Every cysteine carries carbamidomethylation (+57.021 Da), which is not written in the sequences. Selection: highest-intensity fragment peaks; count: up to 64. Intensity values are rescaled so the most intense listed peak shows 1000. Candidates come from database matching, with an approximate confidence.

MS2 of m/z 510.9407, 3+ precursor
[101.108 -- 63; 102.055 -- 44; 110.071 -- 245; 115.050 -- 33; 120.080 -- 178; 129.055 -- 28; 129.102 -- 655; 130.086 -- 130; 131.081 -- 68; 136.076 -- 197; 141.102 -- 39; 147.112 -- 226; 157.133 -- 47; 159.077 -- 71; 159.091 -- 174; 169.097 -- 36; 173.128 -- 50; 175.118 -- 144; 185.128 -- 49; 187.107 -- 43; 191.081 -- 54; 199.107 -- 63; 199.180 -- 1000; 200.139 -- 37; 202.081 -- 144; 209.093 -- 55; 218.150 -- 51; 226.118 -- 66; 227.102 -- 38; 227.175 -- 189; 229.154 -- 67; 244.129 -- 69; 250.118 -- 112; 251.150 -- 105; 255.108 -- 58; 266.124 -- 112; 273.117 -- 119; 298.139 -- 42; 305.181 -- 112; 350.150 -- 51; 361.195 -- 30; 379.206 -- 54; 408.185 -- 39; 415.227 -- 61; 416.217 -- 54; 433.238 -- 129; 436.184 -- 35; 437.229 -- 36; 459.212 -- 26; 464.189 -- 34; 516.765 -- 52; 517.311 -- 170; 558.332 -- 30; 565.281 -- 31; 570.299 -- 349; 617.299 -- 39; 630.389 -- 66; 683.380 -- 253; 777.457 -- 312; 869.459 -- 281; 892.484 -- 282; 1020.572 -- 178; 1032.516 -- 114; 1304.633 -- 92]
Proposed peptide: LIASNYWLHQSAK 0.99
PTMs: none
Molecular formula: C71H107N19O19
Monoisotopic mass: 1529.7991 Da
Explained intensity: 70%
From protein: ATP-dependent RNA helicase (DASC09_038590, A0AAV5QP51)
Location: 509-521
Observed mass: 1529.800 Da
Residues whose order the peaks leave open: S4-N5
Annotated peaks:
147.112  y1+
218.150  y2+
305.181  y3+
433.238  y4+
570.299  y5+
683.380  y6+
869.459  y7+
1032.516  y8+
516.765  y8++
617.299  y10++
1304.633  y11+
227.175  b2+
129.102  y1-H2O+
130.086  y1-NH3+
200.139  y2-H2O+
415.227  y4-H2O+
416.217  y4-NH3+
199.180  a2+
131.081  internal AS-CO
157.133  internal IA-CO
159.077  internal AS
185.128  internal IA
202.081  internal SN
251.150  internal LH
255.108  internal ASN-H2O
266.124  internal HQ
273.117  internal ASN
350.150  internal YW
379.206  internal LHQ
436.184  internal ASNY
437.229  internal WLH
464.189  internal NYW
101.108  imm K
110.071  imm H
136.076  imm Y
159.091  imm W

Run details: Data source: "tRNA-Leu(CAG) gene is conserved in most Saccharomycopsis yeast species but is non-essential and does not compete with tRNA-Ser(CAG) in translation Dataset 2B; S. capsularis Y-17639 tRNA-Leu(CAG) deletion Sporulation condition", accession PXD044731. The sample material stems from Saccharomycopsis capsularis. Sample conditions: strain: NRRL Y-17639; genotype: tRNA-Leu(CAG) deletion; material: cells; treatment: sporulation condition; medium: YM agar; time: 24 days at 25 °C. Digestion enzyme: trypsin. For these measurements the instrument was Q Exactive. Fragments with a clear isotope pattern were recalculated as singly charged ions.